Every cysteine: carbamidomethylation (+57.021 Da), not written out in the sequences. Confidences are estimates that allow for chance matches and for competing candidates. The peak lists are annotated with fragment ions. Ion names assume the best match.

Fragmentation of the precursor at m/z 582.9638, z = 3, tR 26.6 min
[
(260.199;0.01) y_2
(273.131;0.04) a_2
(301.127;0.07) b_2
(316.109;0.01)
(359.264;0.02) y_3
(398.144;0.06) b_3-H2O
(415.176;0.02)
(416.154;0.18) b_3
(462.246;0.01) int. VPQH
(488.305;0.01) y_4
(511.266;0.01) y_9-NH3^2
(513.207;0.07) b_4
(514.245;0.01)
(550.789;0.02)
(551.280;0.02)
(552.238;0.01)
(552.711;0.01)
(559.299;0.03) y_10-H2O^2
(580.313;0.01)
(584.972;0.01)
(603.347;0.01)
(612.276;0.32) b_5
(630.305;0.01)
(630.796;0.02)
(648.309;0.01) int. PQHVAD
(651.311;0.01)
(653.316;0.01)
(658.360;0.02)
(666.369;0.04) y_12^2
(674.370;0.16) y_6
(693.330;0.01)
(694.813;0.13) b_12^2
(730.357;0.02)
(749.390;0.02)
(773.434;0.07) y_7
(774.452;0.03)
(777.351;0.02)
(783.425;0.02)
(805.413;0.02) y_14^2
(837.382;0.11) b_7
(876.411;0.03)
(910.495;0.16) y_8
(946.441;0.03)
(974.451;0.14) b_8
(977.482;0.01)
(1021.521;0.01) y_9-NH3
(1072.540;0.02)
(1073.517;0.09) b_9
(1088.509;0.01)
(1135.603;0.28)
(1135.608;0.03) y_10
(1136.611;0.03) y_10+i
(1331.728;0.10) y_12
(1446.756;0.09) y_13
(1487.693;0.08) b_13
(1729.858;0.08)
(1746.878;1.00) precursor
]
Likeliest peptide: HYDPVPQHVADEVIK (very strong)
Formula: C79H119N21O24
Precursor error: -2.4 ppm
Explained intensity: 79%
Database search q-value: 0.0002
From protein: Elongation factor G (fusA, B8H414)
Species: Caulobacter vibrioides
Termini: one end was not made by the enzyme
Stretches of unproven order: P6-Q7, A10-D11, I14-K15

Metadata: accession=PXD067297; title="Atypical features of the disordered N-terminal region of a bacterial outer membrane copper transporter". The sample is from Caulobacter vibrioides NA1000. Recorded for this sample: strain: NA1000; medium: PYE. Cleavage enzyme: trypsin. Source instrument: timsTOF Pro.